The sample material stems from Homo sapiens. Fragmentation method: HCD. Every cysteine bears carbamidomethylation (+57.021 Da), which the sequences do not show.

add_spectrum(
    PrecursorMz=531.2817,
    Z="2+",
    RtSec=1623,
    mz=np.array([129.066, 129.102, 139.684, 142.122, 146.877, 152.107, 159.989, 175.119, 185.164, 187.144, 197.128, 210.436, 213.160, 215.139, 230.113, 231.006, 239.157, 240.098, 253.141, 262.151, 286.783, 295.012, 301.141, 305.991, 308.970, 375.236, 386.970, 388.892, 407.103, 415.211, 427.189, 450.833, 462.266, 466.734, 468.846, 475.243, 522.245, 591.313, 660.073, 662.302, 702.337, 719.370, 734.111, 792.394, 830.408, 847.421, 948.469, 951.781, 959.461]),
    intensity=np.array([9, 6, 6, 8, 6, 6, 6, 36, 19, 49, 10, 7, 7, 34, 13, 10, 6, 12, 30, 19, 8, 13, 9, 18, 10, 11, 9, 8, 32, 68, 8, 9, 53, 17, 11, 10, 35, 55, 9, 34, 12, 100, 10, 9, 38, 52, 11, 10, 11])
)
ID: LTQQESLSR
Probability: 99%
Mods: none | Error: -2.3 ppm | Protein: Interleukin-20 receptor subunit alpha (IL20RA, Q9UHF4) | Protein positions: 382-390 | Protein's organism: Homo sapiens
Labelled peaks: 175.119 is y1+ | 187.144 is a2+ | 197.128 is b2-H2O+ | 215.139 is b2+ | 230.113 is internal TQ | 262.151 is y2+ | 375.236 is y3+ | 415.211 is y7-H2O++ | 462.266 is y4+ | 591.313 is y5+ | 702.337 is y6-NH3+ | 719.370 is y6+ | 830.408 is y7-NH3+ | 847.421 is y7+ | 948.469 is y8+